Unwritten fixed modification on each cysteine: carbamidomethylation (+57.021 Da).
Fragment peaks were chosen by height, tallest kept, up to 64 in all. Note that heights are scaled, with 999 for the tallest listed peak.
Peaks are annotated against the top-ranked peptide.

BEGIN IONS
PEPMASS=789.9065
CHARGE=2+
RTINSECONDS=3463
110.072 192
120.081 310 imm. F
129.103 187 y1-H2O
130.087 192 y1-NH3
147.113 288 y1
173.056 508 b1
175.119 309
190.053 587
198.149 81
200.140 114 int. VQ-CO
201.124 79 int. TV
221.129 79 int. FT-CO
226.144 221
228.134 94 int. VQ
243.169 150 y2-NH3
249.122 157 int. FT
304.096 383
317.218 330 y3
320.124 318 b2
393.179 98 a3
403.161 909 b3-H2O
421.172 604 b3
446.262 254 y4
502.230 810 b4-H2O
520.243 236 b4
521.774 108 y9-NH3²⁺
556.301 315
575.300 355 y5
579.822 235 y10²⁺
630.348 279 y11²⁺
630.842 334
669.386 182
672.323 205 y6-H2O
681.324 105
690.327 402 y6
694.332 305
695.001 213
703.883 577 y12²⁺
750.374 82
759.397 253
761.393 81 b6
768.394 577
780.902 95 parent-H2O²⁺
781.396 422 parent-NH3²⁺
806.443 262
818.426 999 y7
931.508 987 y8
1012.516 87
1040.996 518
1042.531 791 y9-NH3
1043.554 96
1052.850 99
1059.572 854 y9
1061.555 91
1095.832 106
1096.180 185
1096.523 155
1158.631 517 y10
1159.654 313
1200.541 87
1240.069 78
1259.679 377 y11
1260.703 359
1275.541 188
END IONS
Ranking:
  [Carbamyl]-EFTVQIKDEEGLK (99%)
Calculated mass: 1577.7937 Da; Intensity explained: 66%; Cleavages seen: 11 of 12; Protein's organism: Homo sapiens; Stretches of unproven order: G11-L12

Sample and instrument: The sample material stems from Homo sapiens. Sample details: strain: U2OS; treatment: hydroxyurea; time: 24 h; extract: His10-SUMO-2 conjugate purification (denaturing). The proteins were cleaved with trypsin. Fragmentation technique: HCD.